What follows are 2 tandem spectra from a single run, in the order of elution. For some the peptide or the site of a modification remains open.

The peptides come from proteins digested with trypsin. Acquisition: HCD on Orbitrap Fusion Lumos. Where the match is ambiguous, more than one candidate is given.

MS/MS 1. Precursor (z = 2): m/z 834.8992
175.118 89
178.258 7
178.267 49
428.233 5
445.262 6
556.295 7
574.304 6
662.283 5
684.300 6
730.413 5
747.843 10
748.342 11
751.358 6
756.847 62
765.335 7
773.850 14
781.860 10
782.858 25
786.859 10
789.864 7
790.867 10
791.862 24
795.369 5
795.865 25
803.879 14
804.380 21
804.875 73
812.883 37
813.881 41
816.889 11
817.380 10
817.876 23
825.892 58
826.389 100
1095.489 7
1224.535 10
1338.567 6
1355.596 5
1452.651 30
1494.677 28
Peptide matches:
1. LQSIGTENTEENRR, carrying a sodium ion in place of a proton (+21.982 Da) at an undetermined site (about even, 40%)
2. none of these (about even, 60%)
Precursor neutral mass: 1667.784 Da
Identified fragments: 175.118 y1, 428.233 y3-NH3, 445.262 y3, 556.295 y4-H2O, 574.304 y4, 747.843 b13++, 748.342 b13++ isotope, 751.358 b7, 825.892 p-H2O++, 826.389 p-NH3++, 1095.489 b10, 1224.535 b11, 1338.567 b12, 1494.677 b13

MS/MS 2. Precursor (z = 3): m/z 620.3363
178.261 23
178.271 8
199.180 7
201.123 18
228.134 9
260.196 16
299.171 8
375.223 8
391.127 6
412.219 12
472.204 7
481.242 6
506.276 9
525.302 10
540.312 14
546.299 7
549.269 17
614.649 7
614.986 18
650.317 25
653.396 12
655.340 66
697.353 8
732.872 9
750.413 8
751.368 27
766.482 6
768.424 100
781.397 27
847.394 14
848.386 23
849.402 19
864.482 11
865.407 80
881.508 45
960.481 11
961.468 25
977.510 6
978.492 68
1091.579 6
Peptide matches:
1. DLKPSNLLINTTC(+71.04)DLK (about even, 45%)
2. DLKPSNLLLNTTC(+71.04)DLK (about even, 45%)
Precursor neutral mass: 1857.987 Da
Identified fragments under the best match: 201.123 a2, 228.134 int. NL, 260.196 y2, 375.223 y3, 391.127 int. TC(+71.04)D, 412.219 int. PSNL, 525.302 int. PSNLL, 549.269 y4, 650.317 y5, 655.340 b6, 750.413 b7-H2O, 751.368 y6, 768.424 b7, 847.394 y7-H2O, 848.386 y7-NH3, 864.482 b8-NH3, 865.407 y7, 881.508 b8, 960.481 y8-H2O, 961.468 y8-NH3, 978.492 y8, 1091.579 y9